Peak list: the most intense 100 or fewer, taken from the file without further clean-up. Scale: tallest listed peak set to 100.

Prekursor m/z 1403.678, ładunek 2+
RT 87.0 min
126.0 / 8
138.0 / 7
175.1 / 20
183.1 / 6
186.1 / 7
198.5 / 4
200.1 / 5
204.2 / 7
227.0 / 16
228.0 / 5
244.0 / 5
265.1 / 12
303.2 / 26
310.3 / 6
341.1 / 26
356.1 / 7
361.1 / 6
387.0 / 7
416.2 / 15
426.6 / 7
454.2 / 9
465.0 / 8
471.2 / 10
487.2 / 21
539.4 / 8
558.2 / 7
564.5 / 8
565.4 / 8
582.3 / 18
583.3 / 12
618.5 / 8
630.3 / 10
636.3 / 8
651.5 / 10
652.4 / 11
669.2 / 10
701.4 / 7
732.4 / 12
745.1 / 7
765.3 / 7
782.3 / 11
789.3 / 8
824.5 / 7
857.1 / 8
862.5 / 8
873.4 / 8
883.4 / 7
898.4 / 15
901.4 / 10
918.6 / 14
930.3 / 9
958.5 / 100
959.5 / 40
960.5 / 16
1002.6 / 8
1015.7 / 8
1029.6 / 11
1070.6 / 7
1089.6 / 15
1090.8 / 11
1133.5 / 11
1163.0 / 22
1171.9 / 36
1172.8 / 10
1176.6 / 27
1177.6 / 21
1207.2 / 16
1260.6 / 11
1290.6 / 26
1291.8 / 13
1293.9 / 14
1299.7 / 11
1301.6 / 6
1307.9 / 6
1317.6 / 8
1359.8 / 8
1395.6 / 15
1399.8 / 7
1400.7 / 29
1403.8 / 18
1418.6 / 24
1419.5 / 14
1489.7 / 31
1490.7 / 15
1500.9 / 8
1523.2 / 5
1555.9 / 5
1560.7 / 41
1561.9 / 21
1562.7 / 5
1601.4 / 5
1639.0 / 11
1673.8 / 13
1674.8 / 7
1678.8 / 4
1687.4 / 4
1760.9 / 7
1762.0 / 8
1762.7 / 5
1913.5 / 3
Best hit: YTLSPENLQSLAAQNSMPENMALQR
Reliability: 0.99
Close rivals: -
Theoretical neutral mass: 2805.3426 Da; Matched intensity: 53%; Precursor neutral mass: 2805.341 Da
Fragment annotation: 175.1: y1, 303.2: y2, 416.2: y3, 487.2: y4, 618.5: y5, 732.4: y6, 958.5: y8, 1089.6: y9, 1176.6: y10, 1290.6: y11, 1418.6: y12, 1489.7: y13, 1560.7: y14, 1673.8: y15, 1760.9: y16, 1171.9: y21++, 265.1: b2, 918.6: b8, 1133.5: b10, 1317.6: b12, 1400.7: y12-H2O, 361.1: b3-NH3, 901.4: b8-NH3, 1029.6: b9-NH3, 1299.7: b12-H2O, 959.5: y8 M+1, 1177.6: y10 M+1, 1291.8: y11 M+1, 1419.5: y12 M+1, 1490.7: y13 M+1, 1561.9: y14 M+1, 1674.8: y15 M+1, 1762.0: y16 M+1

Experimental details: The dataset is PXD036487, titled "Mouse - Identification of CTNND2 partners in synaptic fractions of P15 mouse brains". Material from Mus musculus was analysed. Sample details: strain: Swiss; material: brain synaptic membrane fraction; time: postnatal day 15. Digestion enzyme: trypsin. Fragment spectra were generated by HCD and measured on Orbitrap Fusion. Fragments were measured at unit resolution, so match them within 0.5 m/z.